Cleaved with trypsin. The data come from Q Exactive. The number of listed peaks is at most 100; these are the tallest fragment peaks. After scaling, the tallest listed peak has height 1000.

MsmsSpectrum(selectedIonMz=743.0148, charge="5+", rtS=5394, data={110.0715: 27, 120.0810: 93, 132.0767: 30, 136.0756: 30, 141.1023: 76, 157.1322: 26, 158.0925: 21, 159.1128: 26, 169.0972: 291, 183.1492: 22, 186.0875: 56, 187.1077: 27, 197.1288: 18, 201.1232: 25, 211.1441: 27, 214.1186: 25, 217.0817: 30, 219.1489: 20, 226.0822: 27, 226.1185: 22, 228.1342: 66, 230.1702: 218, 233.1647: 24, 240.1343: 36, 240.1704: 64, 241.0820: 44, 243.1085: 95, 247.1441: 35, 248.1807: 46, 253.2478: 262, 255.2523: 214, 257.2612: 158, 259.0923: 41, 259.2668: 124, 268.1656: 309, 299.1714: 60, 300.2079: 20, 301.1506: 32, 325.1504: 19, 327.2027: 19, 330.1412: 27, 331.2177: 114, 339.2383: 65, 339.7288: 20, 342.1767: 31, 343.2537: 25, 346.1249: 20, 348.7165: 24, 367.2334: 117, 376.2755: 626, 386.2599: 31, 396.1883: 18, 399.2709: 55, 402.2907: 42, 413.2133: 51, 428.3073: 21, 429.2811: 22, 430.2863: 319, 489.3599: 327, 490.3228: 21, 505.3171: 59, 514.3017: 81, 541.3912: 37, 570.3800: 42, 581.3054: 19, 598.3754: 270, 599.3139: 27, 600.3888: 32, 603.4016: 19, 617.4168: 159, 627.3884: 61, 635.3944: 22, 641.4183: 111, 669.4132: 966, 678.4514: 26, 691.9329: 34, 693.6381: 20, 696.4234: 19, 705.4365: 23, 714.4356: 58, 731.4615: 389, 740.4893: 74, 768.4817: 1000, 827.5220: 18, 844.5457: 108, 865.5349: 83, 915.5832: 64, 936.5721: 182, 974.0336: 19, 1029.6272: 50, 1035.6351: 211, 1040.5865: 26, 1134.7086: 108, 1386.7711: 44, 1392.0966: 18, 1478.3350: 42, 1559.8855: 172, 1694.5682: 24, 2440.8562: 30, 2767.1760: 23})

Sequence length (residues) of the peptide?
Peptide length = 32 residues.

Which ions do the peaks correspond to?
{"768.48": "b6", "669.41": "b5", "376.28": "y1", "731.46": "y4", "489.36": "y2", "430.29": "b2", "268.17": "VPA internal", "169.10": "PA internal", "598.38": "b4", "230.17": "intact tag", "1035.64": "b9", "936.57": "b8", "617.42": "y3", "367.23": "VPAV internal", "331.22": "b1", "641.42": "a5", "844.55": "y5", "1134.71": "b10", "243.11": "NQ internal", "120.08": "F immonium", "865.53": "b7", "514.30": "PAVVF internal", "141.10": "PA-CO internal", "740.49": "a6", "228.13": "NL internal", "915.58": "y6", "627.39": "PAVVFL internal", "299.17": "LNA internal", "714.44": "y4-NH3", "186.09": "GQ internal", "413.21": "NLNA internal", "1029.63": "y7", "241.08": "EE-H2O internal", "570.38": "a4", "402.29": "a2", "259.09": "EE internal", "240.13": "PAA internal", "247.14": "VF internal", "301.15": "SVN internal", "600.39": "y3-NH3", "342.18": "NLN internal", "217.08": "SE internal", "187.11": "SV internal", "330.14": "SGGQ internal", "159.11": "SV-CO internal", "201.12": "LS internal", "214.12": "VN internal", "158.09": "GQ-CO internal", "219.15": "VF-CO internal", "346.12": "SEE internal", "327.20": "VNL internal", "827.52": "y5-NH3", "197.13": "VP internal"}

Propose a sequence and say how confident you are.
#1 (tmt)-TVPAAVPAVVFLSGGQSEEEASVNLNAINQIK(tmt) (0.99)

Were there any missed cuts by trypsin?
Count: 0.

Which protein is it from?
Fructose-bisphosphate aldolase, cytoplasmic isozyme 2 (P46257, Pisum sativum), residues 255 to 286 (not unique: other genes encoding it, 1).

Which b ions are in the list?
b1, b2, b4, b5, b6, b7, b8, b9 and b10.